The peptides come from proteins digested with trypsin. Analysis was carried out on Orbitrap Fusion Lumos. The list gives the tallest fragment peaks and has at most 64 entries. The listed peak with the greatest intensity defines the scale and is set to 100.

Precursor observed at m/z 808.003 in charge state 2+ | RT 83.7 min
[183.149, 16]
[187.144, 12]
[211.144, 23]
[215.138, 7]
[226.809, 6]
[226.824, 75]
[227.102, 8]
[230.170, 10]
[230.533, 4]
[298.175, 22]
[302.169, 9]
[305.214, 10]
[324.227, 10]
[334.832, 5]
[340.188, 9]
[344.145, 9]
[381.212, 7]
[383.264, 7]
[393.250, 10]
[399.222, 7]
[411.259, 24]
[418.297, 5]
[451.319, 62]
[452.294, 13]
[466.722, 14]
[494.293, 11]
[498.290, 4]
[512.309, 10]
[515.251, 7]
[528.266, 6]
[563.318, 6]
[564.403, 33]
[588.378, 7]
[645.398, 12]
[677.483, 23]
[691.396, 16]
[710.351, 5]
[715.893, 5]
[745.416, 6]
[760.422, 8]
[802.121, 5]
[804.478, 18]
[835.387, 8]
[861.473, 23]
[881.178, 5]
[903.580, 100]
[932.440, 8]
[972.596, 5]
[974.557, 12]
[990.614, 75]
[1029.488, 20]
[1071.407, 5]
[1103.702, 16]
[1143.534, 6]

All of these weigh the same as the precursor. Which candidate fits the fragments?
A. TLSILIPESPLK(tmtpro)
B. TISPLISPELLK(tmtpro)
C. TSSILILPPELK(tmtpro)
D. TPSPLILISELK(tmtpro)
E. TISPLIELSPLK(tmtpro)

TISPLISPELLK(tmtpro), labeled B. The b and y ion matches total 4 for A, 10 for B, 2 for C, 2 for D and 8 for E.

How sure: very high
Marked peaks:
y5 903.580
y6 990.614
y1 451.319
y2 564.403
internal ISPL 411.259
internal PL 211.144
y3 677.483
internal ISP 298.175
y7 1103.702
internal PL-CO 183.149
a2 187.144
b5-H2O 494.293
cleaved tag 305.214
b5 512.309
internal PLI 324.227
internal PEL 340.188
b3 302.169
internal PE 227.102
b4-H2O 381.212
b4 399.222
b2 215.138
y6-H2O 972.596